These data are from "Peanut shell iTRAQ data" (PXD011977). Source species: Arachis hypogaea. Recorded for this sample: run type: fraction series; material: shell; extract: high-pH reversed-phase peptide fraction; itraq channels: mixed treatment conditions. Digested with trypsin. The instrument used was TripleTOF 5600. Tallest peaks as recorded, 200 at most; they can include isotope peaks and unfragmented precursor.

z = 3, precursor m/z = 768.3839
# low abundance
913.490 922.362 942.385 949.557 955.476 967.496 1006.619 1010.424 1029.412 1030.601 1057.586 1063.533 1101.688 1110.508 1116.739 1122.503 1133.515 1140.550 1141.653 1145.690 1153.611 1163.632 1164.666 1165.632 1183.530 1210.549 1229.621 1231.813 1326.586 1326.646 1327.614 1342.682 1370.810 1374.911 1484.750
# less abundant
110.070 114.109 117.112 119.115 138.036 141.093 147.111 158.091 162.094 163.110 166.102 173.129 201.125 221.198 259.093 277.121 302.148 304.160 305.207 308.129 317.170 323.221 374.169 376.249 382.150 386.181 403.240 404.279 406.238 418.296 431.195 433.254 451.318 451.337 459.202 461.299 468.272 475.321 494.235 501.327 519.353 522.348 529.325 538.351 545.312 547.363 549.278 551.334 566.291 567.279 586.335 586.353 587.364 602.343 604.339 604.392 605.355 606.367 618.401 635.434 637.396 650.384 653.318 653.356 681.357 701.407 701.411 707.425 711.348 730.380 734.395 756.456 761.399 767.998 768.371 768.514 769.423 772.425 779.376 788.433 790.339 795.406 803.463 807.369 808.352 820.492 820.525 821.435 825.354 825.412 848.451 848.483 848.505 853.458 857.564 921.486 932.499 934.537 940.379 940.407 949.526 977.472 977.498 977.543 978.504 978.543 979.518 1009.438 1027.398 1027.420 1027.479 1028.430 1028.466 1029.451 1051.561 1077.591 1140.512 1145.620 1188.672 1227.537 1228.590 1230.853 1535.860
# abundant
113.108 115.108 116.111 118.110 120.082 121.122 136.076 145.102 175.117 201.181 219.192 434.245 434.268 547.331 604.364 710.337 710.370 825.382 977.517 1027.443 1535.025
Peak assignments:
175.117,y1+
304.160,y2+
566.291,y4+
653.318,y5+
710.337,y6+
825.382,y7+
940.407,y8+
1027.443,y9+
1140.512,y10+
1227.537,y11+
1326.586,y12+
434.245,b1+
547.331,b2+
604.364,b3+
701.411,b4+
848.483,b5+
977.517,b6+
1163.632,b8+
158.091,y1-NH3+
807.369,y7-H2O+
808.352,y7-NH3+
1122.503,y10-H2O+
529.325,b2-H2O+
586.353,b3-H2O+
1145.620,b8-H2O+
519.353,a2+
949.526,a6+
302.148,internal GPF
374.169,internal PFE
136.076,imm(Y)
113.108,reporter
114.109,reporter
115.108,reporter
116.111,reporter
117.112,reporter
118.110,reporter
119.115,reporter
121.122,reporter
Possible sequences:
  [iTRAQ8plex]-EIGPFEVSLSDN[Deamidated]GSYVER: secure, 99%
Molecular formula: C94[13C]7H155N24[15N]O36
Monoisotopic mass: 2302.1272 Da
Mass error: +1.2 ppm
Measured neutral mass: 2302.130 Da
Order not shown by the fragments: Y15-V16